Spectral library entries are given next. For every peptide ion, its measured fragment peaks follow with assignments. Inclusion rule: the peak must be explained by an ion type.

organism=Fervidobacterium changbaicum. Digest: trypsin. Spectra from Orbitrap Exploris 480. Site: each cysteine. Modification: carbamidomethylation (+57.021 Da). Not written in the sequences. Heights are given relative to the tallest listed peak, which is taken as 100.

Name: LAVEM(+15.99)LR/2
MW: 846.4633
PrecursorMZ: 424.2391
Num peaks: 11
157.13 100 a2
175.12 39 y1
185.13 68 b2
371.24 16 y3-64
435.24 11 y3
500.28 33 y4-64
564.28 46 y4
599.35 79 y5-64
663.35 62 y5
670.39 63 y6-64
734.38 50 y6
P(correct): 0.99